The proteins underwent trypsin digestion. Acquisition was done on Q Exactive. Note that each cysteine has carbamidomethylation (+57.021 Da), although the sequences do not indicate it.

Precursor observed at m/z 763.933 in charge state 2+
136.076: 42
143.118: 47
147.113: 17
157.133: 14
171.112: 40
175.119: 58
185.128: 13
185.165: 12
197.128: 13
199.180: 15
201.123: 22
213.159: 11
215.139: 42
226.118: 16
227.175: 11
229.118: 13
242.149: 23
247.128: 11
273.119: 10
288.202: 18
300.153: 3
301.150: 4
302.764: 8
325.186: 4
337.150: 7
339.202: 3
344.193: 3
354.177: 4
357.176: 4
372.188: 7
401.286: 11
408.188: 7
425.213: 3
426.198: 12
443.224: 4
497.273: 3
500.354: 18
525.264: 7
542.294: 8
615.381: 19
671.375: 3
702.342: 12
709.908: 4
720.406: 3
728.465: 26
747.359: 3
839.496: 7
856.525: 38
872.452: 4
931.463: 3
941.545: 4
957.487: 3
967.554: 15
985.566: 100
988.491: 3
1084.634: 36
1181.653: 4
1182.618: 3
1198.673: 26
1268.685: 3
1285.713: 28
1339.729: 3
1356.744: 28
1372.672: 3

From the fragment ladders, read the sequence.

Neutral precursor mass: 1525.851 Da, from m/z 763.933 at charge 2+.

y ladder as read from the C-terminus, with water plus a proton (19.018) as the base:
y1 175.119: +156.101 = R
y2 288.202: +113.083 = L/I
y3 401.286: +113.084 = L/I
y4 500.354: +99.068 = V
y5 615.381: +115.027 = D
y6 728.465: +113.084 = L/I
y7 856.525: +128.060 = Q
y8 985.566: +129.041 = E
y9 1084.634: +99.068 = V
y10 1198.673: +114.039 = N
y11 1285.713: +87.040 = S
y12 1356.744: +71.031 = A
End of the y ladder to MH+: 170.11 = possibly A + V, or G + L/I

b series, read from the N-terminus, beginning at a proton (1.007):
b2 171.112: +170.105 = possibly A + V, or G + L/I
b3 242.149: +71.037 = A
b5 443.224: +201.075 = possibly N + S
b6 542.294: +99.070 = V

Reading, N- to C-terminus: (170.105 Da)ASNVEQLDVLLR (unresolved stretches are given as masses). L stands for leucine or isoleucine, which have the same mass.

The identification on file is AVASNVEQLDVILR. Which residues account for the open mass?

170.105: AV, 170.106 by calculation
Peptide mass: 1525.846 Da (calculated).

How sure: 99%
What each peak is: 143.118 -> a2, 171.112 -> b2, 175.119 -> y1, 185.165 -> VI-CO internal, 199.180 -> IL-CO internal, 201.123 -> VE-CO internal, 213.159 -> VI internal, 227.175 -> IL internal, 229.118 -> VE internal, 242.149 -> b3, 273.119 -> ASN internal, 288.202 -> y2, 301.150 -> SNV internal, 357.176 -> VEQ internal, 372.188 -> VASN internal, 401.286 -> y3, 425.213 -> b5-H2O, 426.198 -> b5-NH3, 443.224 -> b5, 500.354 -> y4, 525.264 -> b6-NH3, 542.294 -> b6, 615.381 -> y5, 728.465 -> y6, 839.496 -> y7-NH3, 856.525 -> y7, 967.554 -> y8-H2O, 985.566 -> y8, 1084.634 -> y9, 1181.653 -> y10-NH3, 1198.673 -> y10, 1268.685 -> y11-NH3, 1285.713 -> y11, 1339.729 -> y12-NH3, 1356.744 -> y12